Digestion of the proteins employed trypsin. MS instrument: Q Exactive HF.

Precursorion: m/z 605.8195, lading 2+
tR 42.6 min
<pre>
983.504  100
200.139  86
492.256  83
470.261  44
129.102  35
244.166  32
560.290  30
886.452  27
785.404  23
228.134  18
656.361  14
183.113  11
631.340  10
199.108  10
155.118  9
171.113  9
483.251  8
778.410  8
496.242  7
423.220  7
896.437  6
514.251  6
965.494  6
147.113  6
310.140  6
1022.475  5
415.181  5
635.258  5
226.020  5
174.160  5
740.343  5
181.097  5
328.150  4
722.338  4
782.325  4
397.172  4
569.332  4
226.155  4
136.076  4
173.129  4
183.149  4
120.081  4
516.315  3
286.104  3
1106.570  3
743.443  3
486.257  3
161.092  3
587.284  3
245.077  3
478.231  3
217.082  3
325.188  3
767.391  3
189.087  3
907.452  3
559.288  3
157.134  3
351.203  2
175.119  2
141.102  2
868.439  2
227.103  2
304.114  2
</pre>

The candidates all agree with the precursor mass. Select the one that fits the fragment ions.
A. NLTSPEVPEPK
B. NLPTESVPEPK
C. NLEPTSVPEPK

B fits best. The b and y ions that match come to 7 for A, 11 for B and 8 for C.

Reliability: near certain, 99%
Assignments: {"129.102": "y1-18", "147.113": "y1", "171.113": "internal-PT-28", "181.097": "internal-PT-18", "189.087": "internal-ES-28", "199.108": "internal-PT", "200.139": "a2", "217.082": "internal-ES", "226.155": "y2-18", "227.103": "internal-PE", "228.134": "b2", "244.166": "y2", "310.140": "internal-PTE-18", "325.188": "b3", "328.150": "internal-PTE", "415.181": "internal-PTES", "423.220": "internal-VPEP", "470.261": "y4", "483.251": "y9-18^2", "492.256": "y9^2", "514.251": "internal-PTESV", "569.332": "y5", "656.361": "y6", "767.391": "y7-18", "785.404": "y7", "868.439": "y8-18", "886.452": "y8", "965.494": "y9-18", "983.504": "y9"}